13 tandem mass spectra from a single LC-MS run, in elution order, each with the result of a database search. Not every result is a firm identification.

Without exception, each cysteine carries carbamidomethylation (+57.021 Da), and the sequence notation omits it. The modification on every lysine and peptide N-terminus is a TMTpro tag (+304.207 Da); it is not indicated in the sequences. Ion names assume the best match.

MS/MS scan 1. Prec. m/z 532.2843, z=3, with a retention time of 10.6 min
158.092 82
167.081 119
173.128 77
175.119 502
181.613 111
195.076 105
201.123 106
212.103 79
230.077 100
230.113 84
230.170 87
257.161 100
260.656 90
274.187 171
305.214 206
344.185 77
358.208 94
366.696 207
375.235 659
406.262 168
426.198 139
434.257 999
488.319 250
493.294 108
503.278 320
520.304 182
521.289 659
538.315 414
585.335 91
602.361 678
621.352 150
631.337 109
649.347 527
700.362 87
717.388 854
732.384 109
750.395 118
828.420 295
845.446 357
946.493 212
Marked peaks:
175.119 y1
274.187 y2
375.235 y3
488.319 y4
602.361 y5
717.388 y6
845.446 y7
946.493 y8
434.257 b1
521.289 b2
649.347 b3
750.395 b4
158.092 y1-NH3
257.161 y2-NH3
358.208 y3-NH3
585.335 y5-NH3
700.362 y6-NH3
828.420 y7-NH3
503.278 b2-H2O
631.337 b3-H2O
732.384 b4-H2O
406.262 a1
493.294 a2
621.352 a3
173.128 internal TV-CO
201.123 internal TV
212.103 internal QT-H2O
230.077 internal DN
230.113 internal QT
305.214 whole tag
Putative IDs: {"ESQTQDNITVR": "99%"}
Mass error: +1.7 ppm
Matched intensity: 85%
Taxon: Homo sapiens

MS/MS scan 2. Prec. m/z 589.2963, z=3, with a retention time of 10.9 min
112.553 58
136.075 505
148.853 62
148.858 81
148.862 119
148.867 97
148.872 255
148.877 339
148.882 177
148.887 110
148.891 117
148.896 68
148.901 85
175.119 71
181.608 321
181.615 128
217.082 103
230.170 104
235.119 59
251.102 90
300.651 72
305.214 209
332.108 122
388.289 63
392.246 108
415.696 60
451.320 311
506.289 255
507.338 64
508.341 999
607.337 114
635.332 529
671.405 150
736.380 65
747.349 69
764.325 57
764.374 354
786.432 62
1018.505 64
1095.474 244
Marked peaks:
451.320 y1
508.341 y2
671.405 y3
786.432 y4
392.246 b1
506.289 b2
635.332 b3
764.374 b4
1095.474 b7
747.349 b4-NH3
607.337 a3
736.380 a4
217.082 internal TD
332.108 internal TDD
136.075 Y immonium
305.214 whole tag
Putative IDs: {"SNEETDDYGK": "99%"}
Mass error: +0.4 ppm
Matched intensity: 61%
Taxon: Homo sapiens

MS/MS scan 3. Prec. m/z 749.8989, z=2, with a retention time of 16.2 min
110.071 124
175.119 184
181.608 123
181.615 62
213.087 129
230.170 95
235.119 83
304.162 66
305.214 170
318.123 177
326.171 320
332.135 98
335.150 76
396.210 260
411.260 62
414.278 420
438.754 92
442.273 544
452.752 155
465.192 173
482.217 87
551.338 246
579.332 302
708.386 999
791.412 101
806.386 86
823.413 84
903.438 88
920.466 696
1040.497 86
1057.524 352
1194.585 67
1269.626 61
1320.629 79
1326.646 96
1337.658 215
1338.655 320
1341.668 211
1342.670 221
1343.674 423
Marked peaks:
175.119 y1
335.150 y2
482.217 y3
708.386 y5
823.413 y6
920.466 y7
1057.524 y8
442.273 b1
579.332 b2
791.412 b4
396.210 b4²⁺
452.752 b5²⁺
318.123 y2-NH3
465.192 y3-NH3
806.386 y6-NH3
903.438 y7-NH3
1040.497 y8-NH3
414.278 a1
551.338 a2
213.087 internal PD
235.119 internal HP
326.171 internal PDL
110.071 H immonium
305.214 whole tag
Putative IDs: {"HHPDLIFCR": "99%"}
Mass error: -0.2 ppm
Matched intensity: 72%
Taxon: Homo sapiens

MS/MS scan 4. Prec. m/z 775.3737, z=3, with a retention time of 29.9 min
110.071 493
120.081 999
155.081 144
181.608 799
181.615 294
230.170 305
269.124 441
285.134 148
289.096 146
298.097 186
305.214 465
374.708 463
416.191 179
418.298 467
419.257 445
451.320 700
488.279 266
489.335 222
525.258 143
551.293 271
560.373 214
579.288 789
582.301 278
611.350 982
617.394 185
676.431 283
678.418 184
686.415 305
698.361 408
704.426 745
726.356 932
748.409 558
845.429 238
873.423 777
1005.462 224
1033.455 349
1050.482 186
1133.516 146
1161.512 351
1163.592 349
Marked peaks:
451.320 y1
611.350 y2
748.409 y3
374.708 y3²⁺
1163.592 y7
582.301 y7²⁺
419.257 b1
579.288 b2
726.356 b3
873.423 b4
1033.455 b5
1161.512 b6
525.258 y6-NH3²⁺
551.293 a2
698.361 a3
845.429 a4
1005.462 a5
1133.516 a6
155.081 internal PG
269.124 internal PGN
285.134 internal FH
289.096 internal CQ
298.097 internal HC
416.191 internal PGNF
110.071 H immonium
120.081 F immonium
305.214 whole tag
Putative IDs: {"NCFFCQPGNFHCK": "99%"}
Mass error: +2.0 ppm
Matched intensity: 72%
Taxon: Homo sapiens

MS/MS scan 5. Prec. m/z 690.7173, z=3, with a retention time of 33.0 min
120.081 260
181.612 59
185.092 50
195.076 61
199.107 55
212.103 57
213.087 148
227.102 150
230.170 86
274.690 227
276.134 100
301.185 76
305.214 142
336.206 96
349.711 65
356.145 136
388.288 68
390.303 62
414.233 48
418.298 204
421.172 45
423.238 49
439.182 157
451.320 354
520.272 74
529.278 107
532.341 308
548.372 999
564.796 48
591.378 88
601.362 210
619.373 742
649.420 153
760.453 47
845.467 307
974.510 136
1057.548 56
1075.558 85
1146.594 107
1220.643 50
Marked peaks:
451.320 y1
548.372 y2
274.690 y2²⁺
649.420 y3
418.298 b1
532.341 b2
619.373 b3
845.467 b5
974.510 b6
1075.558 b7
1146.594 b8
760.453 y4-NH3
601.362 b3-H2O
1057.548 b7-H2O
390.303 a1
591.378 a3
185.092 internal SP
199.107 internal TP
227.102 internal PE
276.134 internal FQ
356.145 internal PEE
120.081 F immonium
305.214 whole tag
Putative IDs: {"LNSPEETAFQTPK": "99%"}
Mass error: +0.5 ppm
Matched intensity: 79%
Taxon: Homo sapiens

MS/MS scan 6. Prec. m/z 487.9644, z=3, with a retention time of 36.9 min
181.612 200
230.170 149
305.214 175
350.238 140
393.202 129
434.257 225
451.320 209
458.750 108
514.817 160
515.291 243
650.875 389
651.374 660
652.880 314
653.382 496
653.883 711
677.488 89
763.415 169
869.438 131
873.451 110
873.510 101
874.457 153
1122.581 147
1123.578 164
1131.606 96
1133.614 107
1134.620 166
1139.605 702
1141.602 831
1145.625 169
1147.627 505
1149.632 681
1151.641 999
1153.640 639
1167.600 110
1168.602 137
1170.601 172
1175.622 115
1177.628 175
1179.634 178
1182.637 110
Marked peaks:
451.320 y1
514.817 y6²⁺
434.257 b1
305.214 whole tag
Putative IDs: {"EVYTTLK": "40%"}

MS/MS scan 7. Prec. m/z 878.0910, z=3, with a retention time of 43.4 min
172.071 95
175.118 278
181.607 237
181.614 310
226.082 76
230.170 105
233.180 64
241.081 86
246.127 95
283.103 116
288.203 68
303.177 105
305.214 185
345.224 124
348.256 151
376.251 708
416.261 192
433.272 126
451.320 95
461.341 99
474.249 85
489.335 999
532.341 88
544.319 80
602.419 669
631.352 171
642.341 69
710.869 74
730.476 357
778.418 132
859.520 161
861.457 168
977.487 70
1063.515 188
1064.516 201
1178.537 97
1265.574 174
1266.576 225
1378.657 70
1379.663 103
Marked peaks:
175.118 y1
288.203 y2
345.224 y3
416.261 y4
544.319 y5
631.352 y6
778.418 y7
376.251 b1
489.335 b2
602.419 b3
730.476 b4
859.520 b5
861.457 y8-CH4SO
1063.515 y10-CH4SO
1178.537 y11-CH4SO
1265.574 y12-CH4SO
1378.657 y13-CH4SO
348.256 a1
461.341 a2
172.071 internal NG
305.214 whole tag
1064.516 y10-CH4SO isotope
1266.576 y12-CH4SO isotope
1379.663 y13-CH4SO isotope
Putative IDs: {"AILQENGCLSDSDM[+15.9949]FSQAGLR": "99%"}
Mass error: -3.1 ppm
Matched intensity: 76%
Taxon: Homo sapiens

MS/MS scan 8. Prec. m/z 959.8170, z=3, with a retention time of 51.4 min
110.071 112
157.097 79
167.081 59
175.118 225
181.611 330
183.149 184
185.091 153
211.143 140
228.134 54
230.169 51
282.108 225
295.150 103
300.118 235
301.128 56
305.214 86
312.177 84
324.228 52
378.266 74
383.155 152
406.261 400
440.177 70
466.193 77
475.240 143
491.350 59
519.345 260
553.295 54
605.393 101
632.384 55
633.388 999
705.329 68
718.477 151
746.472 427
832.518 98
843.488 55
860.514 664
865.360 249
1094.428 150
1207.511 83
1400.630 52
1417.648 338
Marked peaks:
175.118 y1
312.177 y2
475.240 y3
705.329 y5
865.360 y6
1094.428 y8
1207.511 y9
1417.648 y11
406.261 b1
519.345 b2
633.388 b3
746.472 b4
860.514 b5
295.150 y2-NH3
1400.630 y11-NH3
843.488 b5-NH3
378.266 a1
491.350 a2
605.393 a3
718.477 a4
832.518 a5
157.097 internal PS-CO
167.081 internal PS-H2O
183.149 internal PL-CO
185.091 internal PS
211.143 internal PL
228.134 internal IN
282.108 internal PSD-H2O
300.118 internal PSD
301.128 internal YH
324.228 internal PLL
553.295 internal PLLND
110.071 H immonium
305.214 whole tag
Putative IDs: {"TININPSDTTVPLLNDCTEYHR": "99%"}
Mass error: -0.3 ppm
Matched intensity: 90%
Taxon: Homo sapiens

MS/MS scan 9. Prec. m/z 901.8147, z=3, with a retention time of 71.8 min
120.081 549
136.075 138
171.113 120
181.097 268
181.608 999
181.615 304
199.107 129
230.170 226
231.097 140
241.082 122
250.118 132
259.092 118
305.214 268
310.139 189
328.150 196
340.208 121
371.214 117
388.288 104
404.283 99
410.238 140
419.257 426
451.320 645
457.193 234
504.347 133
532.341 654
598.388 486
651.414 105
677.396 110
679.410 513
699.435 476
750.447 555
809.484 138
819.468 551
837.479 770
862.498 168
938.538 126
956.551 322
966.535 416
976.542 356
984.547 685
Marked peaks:
451.320 y1
598.388 y2
699.435 y3
862.498 y4
976.542 y5
419.257 b1
532.341 b2
679.410 b3
750.447 b4
837.479 b5
984.547 b6
819.468 b5-H2O
966.535 b6-H2O
504.347 a2
651.414 a3
809.484 a5
956.551 a6
171.113 internal PT-CO
181.097 internal PT-H2O
199.107 internal PT
231.097 internal TE
241.082 internal EE-H2O
259.092 internal EE
310.139 internal PTE-H2O
328.150 internal PTE
457.193 internal PTEE
120.081 F immonium
136.075 Y immonium
305.214 whole tag
Putative IDs: {"NLFASFPTEESSINYTFK": "99%"}
Mass error: +4.9 ppm
Matched intensity: 80%
Taxon: Homo sapiens

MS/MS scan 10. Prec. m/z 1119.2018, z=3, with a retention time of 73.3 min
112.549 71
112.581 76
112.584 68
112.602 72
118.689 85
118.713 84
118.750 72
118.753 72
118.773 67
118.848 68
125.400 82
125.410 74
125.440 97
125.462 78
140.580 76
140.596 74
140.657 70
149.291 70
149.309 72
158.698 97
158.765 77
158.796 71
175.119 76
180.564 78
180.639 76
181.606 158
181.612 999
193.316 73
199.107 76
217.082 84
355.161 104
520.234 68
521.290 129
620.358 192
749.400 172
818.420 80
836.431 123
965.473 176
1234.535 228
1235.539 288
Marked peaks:
175.119 y1
520.234 y4
1234.535 y10
521.290 b2
620.358 b3
749.400 b4
836.431 b5
965.473 b6
818.420 b5-H2O
355.161 internal PEQ
1235.539 y10 isotope
Putative IDs: {"SEVESELSAIPDGFENIPEQLSCESER": "90%"}
Mass error: +3.0 ppm
Matched intensity: 34%
Taxon: Homo sapiens

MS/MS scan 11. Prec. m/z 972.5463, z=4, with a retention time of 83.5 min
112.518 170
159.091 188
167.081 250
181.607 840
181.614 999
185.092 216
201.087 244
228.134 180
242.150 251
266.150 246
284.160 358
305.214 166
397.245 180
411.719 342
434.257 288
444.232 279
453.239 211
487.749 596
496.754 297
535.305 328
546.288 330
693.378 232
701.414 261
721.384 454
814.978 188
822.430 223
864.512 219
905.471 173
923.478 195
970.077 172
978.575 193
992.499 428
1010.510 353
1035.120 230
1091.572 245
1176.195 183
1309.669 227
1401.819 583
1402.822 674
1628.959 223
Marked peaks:
1401.819 y9
701.414 y9²⁺
1628.959 y11
814.978 y11²⁺
864.512 y12²⁺
1176.195 y18²⁺
434.257 b1
535.305 b2
721.384 b3
822.430 b4
923.478 b5
1010.510 b6
1309.669 b9
905.471 b5-H2O
992.499 b6-H2O
1091.572 b7-H2O
167.081 internal PS-H2O
185.092 internal PS
201.087 internal AE
228.134 internal VQ
242.150 internal LQ
266.150 internal PSV-H2O
284.160 internal PSV
397.245 internal PSVL
159.091 W immonium
305.214 whole tag
1402.822 y9 isotope
Putative IDs: {"ETWTTSVAEVQPSVLQVVNLPLVERPVCK": "90%"}
Mass error: +1.0 ppm
Matched intensity: 61%
Taxon: Bos taurus

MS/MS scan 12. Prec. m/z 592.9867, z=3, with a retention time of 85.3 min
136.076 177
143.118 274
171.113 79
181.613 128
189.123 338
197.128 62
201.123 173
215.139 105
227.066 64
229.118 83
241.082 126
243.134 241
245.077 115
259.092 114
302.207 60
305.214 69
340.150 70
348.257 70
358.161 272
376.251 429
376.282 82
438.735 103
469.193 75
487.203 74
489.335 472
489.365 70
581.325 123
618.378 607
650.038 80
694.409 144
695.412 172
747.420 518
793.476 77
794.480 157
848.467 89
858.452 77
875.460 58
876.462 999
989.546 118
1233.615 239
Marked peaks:
189.123 y2
302.207 y3
376.251 b1
489.335 b2
618.378 b3
747.420 b4
876.462 b5
989.546 b6
1233.615 b8
171.113 y2-H2O
858.452 b5-H2O
348.257 a1
848.467 a5
201.123 internal DL-CO
215.139 internal LE-CO
227.066 internal ED-H2O
229.118 internal DL
241.082 internal EE-H2O
243.134 internal LE
245.077 internal ED
259.092 internal EE
340.150 internal LED-H2O
358.161 internal LED
487.203 internal ELED
305.214 whole tag
Putative IDs: {"ALEEELEDLELGL": "99%"}
Mass error: +1.0 ppm
Matched intensity: 76%
Taxon: Homo sapiens

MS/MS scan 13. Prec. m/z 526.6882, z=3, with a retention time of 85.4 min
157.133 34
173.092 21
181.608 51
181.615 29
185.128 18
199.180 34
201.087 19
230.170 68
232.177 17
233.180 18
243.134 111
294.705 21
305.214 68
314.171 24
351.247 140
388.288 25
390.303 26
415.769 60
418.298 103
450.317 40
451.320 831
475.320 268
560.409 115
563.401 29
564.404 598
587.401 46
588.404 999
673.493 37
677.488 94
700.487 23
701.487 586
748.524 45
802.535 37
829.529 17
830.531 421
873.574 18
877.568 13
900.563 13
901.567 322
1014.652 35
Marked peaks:
451.320 y1
564.404 y2
677.488 y3
748.524 y4
877.568 y5
418.298 b1
475.320 b2
588.404 b3
701.487 b4
830.531 b5
901.567 b6
1014.652 b7
390.303 a1
560.409 a3
673.493 a4
802.535 a5
873.574 a6
157.133 internal AL-CO
173.092 internal EA-CO
185.128 internal AL
201.087 internal EA
243.134 internal LE
314.171 internal LEA
305.214 whole tag
Putative IDs: {"LGLLEALLK": "99%"}
Mass error: +0.9 ppm
Matched intensity: 88%
Taxon: Homo sapiens

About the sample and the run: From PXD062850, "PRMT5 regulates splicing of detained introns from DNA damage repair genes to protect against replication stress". The sample analysed here came from Homo sapiens. Sample conditions: material: Merkel cell carcinoma cells. The digesting enzyme was trypsin. The mass spectrometer used was Orbitrap Eclipse, with HCD as the fragmentation method.